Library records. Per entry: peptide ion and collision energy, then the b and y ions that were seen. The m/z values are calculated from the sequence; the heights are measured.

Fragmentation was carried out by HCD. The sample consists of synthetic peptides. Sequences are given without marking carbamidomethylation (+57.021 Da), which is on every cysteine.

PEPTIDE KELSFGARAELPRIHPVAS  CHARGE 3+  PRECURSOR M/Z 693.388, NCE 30
106.050 8 y1
177.087 8 y2
258.145 8 b2
371.229 8 b3
373.208 19 y4
445.248 3 b8^2
545.288 3 b10^2
728.407 5 b13^2
737.418 11 y14^2
810.952 14 y15^2
853.478 65 b15^2
854.468 62 y16^2
911.010 100 y17^2
951.539 5 b17^2
960.526 5 b9
975.531 97 y18^2

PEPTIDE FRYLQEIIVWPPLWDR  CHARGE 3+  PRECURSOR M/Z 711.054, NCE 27
175.119 4 y1
343.685 2 y5^2
392.211 43 y6^2
419.216 7 b6^2
467.240 2 b3
475.758 19 b7^2
476.225 1 y3
485.251 6 y7^2
532.300 14 b8^2
580.324 1 b4
581.835 6 b9^2
674.874 8 b10^2
686.362 22 y5
708.383 3 b5
723.401 4 b11^2
783.415 100 y6
837.425 17 b6
950.509 27 b7
969.494 36 y7
1063.594 27 b8
1068.562 15 y8
1162.662 39 b9
1181.647 5 y9
1348.741 12 b10

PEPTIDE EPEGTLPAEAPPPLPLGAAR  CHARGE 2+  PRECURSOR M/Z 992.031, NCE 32
175.119 2 y1
227.103 6 b2
246.156 1 y2
374.215 2 y4
494.801 15 y10^2
514.214 7 b5
584.352 14 y6
627.298 14 b6
678.885 4 y14^2
735.427 1 y15^2
794.488 7 y8
891.541 17 y9
924.431 2 b9
988.594 99 y10
995.468 3 b10
1059.631 28 y11
1188.674 10 y12
1259.711 6 y13
1356.763 100 y14
1469.848 5 y15
1627.917 1 y17

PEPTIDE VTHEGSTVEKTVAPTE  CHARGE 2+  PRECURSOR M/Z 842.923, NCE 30
148.060 5 y1
201.123 4 b2
249.108 17 y2
338.182 14 b3
346.161 100 y3
417.198 31 y4
467.225 18 b4
524.246 5 b5
585.293 5 b11^2
611.278 8 b6
634.828 3 b12^2
712.326 4 b7
742.865 25 y14^2
745.409 3 y7
793.389 14 y15^2
811.394 11 b8
874.452 8 y8
940.437 12 b9
1068.532 7 b10
1169.580 5 b11
1218.621 10 y12
1268.648 13 b12
1339.685 39 b13
1347.664 8 y13

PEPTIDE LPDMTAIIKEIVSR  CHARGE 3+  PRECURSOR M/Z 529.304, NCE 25
211.144 7 b2
366.224 3 y6^2
474.303 3 y4
492.283 45 b9^2
565.351 7 y10^2
603.346 10 y5
629.296 3 b6
630.871 10 y11^2
688.384 62 y12^2
731.441 3 y6
736.911 100 y13^2
742.380 7 b7

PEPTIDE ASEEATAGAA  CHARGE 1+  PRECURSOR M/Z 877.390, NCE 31
218.114 21 y3
288.119 21 b3
289.151 19 y4
390.198 27 y5
417.162 100 b4
488.199 56 b5
589.246 44 b6
660.284 34 b7
717.305 43 b8
788.342 27 b9

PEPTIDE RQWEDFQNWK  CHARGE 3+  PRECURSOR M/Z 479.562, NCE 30
147.113 34 y1
236.127 3 b3^2
285.167 63 b2
333.192 28 y2
361.685 11 y5^2
447.235 41 y3
471.246 87 b3
575.294 38 y4
600.289 32 b4
715.316 100 b5
722.362 32 y5
837.389 50 y6
862.384 9 b6
966.432 3 y7

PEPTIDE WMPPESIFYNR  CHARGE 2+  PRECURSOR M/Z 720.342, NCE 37
175.119 35 y1
289.162 3 y2
318.127 4 b2
452.225 5 y3
513.256 40 y8^2
561.783 69 y9^2
599.294 35 y4
712.378 14 y5
799.410 84 y6
928.452 44 y7
1025.505 100 y8
1122.558 62 y9

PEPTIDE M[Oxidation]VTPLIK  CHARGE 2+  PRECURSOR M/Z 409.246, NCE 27
147.113 70 y1
235.670 2 y4^2
247.111 29 b2
260.197 31 y2
286.194 6 y5^2
348.159 19 b3
373.281 9 y3
470.334 68 y4
558.296 8 b5
571.381 100 y5
670.450 20 y6

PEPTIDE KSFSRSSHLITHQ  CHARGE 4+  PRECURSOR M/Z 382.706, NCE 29
147.076 64 y1
284.135 36 y2
306.179 4 y5^2
306.491 4 b8^3
385.183 44 y3
438.230 14 y11^3
450.235 6 b4
459.233 53 b8^2
467.241 100 y12^3
498.267 49 y4
515.775 25 b9^2
572.317 9 b10^2
583.307 9 y10^2
611.351 21 y5
622.841 7 b11^2
656.841 3 y11^2

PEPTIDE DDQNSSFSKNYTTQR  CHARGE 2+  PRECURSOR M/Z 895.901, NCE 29
175.119 38 y1
231.061 25 b2
303.178 25 y2
359.120 38 b3
404.225 38 y3
473.163 38 b4
505.273 50 y4
560.195 25 b5
659.823 25 y11^2
668.336 50 y5
716.844 50 y12^2
780.874 100 y13^2
782.379 100 y6
838.387 62 y14^2
910.474 38 y7
997.506 100 y8
1144.575 62 y9
1231.607 62 y10
1318.639 38 y11
1432.682 25 y12

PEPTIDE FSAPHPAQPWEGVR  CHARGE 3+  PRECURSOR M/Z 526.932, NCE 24
175.119 4 y1
235.108 23 b2
331.209 11 y3
354.677 4 b7^2
372.195 49 y6^2
418.706 20 b8^2
460.251 22 y4
467.233 3 b9^2
520.270 14 y9^2
540.257 8 b5
560.272 3 b10^2
588.799 22 y10^2
624.793 2 b11^2
637.325 35 y11^2
646.331 9 y5
672.844 63 y12^2
708.346 10 b7
716.360 100 y13^2
743.383 43 y6
836.405 25 b8
871.442 4 y7
942.479 3 y8
1039.532 18 y9

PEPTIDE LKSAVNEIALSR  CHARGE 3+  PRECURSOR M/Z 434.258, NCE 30
175.119 7 y1
223.640 2 y4^2
242.186 4 b2
262.151 11 y2
307.187 2 b6^2
371.708 2 b7^2
375.235 23 y3
446.272 100 y4
499.324 4 b5
559.356 20 y5
613.367 5 b6
688.399 6 y6
742.409 18 b7
802.442 2 y7